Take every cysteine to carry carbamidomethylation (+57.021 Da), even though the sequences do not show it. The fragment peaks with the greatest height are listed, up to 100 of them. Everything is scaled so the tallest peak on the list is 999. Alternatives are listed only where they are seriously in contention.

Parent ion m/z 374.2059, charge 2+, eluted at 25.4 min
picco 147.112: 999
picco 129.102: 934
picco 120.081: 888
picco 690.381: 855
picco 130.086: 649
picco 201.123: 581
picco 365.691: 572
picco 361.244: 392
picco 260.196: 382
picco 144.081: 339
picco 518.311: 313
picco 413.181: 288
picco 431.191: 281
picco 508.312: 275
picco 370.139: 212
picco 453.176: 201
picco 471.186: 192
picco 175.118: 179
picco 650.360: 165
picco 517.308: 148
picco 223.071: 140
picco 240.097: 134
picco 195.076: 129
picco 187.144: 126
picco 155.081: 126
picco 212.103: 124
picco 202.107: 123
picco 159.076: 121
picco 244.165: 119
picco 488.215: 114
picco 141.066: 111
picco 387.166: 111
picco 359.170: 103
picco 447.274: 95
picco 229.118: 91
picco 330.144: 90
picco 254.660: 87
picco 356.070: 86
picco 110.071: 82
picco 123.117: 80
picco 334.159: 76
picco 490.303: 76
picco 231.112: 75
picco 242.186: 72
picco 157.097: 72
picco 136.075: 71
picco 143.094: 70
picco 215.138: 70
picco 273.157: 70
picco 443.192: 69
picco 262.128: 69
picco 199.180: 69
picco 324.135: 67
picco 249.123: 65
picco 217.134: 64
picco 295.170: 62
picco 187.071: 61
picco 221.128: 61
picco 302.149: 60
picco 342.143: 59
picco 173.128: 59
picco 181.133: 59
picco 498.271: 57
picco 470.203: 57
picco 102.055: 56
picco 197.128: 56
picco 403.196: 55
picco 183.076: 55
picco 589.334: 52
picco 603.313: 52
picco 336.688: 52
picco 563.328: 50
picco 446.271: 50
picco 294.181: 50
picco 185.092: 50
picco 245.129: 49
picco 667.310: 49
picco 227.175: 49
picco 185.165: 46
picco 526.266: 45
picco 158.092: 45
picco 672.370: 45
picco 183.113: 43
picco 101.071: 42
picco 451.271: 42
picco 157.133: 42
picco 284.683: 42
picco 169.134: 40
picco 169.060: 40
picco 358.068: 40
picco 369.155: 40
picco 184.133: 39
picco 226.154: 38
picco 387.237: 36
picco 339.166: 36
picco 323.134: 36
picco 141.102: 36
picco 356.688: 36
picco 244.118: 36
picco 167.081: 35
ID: GE[-18.0106]AFTLK
Confidence: favoured
Measured neutral mass: 746.397 Da
Peak assignments: 120.081 [imm. F], 129.102 [y1-H2O], 130.086 [y1-NH3], 141.066 [a2], 147.112 [y1], 155.081 [int(E[-18.0106]A-CO)], 169.060 [b2], 183.076 [int(E[-18.0106]A)], 187.144 [int(TL-CO)], 197.128 [int(TL-H2O)], 212.103 [a3], 215.138 [int(TL)], 221.128 [int(FT-CO)], 231.112 [int(FT-H2O)], 240.097 [b3], 242.186 [y2-H2O], 249.123 [int(FT)], 254.660 [y4 2+], 260.196 [y2], 330.144 [int(E[-18.0106]AF)], 336.688 [y6-H2O 2+], 359.170 [a4], 361.244 [y3], 365.691 [prec-NH3 2+], 369.155 [b4-H2O], 387.166 [b4], 431.191 [int(E[-18.0106]AFT)], 470.203 [b5-H2O], 488.215 [b5], 490.303 [y4-H2O], 508.312 [y4], 672.370 [y6-H2O], 690.381 [y6]

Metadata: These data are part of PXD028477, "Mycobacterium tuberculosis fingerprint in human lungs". Organisms in this study: Homo sapiens and Mycobacterium tuberculosis H37Rv. EBC lyophilised; 35 µg protein in 5% SDS, TCEP/chloroacetamide, S-Trap trypsin digestion; nanoLC C18 50 cm, 60 min gradient, Q Exactive HF-X DDA top12 HCD; Mascot search against human and M. tuberculosis H37Rv. Recorded for this sample: material: exhaled breath condensate; extract: total protein, trypsin digest. Proteins were cut into peptides with trypsin. Mass spectrometer: Q Exactive HF-X.